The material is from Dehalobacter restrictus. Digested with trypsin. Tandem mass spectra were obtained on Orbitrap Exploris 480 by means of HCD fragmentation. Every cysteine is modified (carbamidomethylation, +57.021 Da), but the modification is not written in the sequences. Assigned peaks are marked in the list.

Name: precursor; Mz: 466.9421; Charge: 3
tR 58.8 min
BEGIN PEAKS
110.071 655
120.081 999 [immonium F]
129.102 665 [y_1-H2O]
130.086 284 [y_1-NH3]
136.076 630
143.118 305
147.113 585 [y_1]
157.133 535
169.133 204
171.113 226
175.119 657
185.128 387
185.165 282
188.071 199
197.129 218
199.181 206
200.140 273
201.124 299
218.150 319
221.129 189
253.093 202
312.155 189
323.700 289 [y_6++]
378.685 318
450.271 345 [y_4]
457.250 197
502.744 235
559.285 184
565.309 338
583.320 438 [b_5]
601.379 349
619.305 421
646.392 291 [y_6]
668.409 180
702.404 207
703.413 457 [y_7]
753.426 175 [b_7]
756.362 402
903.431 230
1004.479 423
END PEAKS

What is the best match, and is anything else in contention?
LREPSLGPVFGVK
Match confidence: very high, 99%
Could also be: none

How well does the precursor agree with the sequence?
Theoretical m/z 466.9416; mass error +1.0 ppm.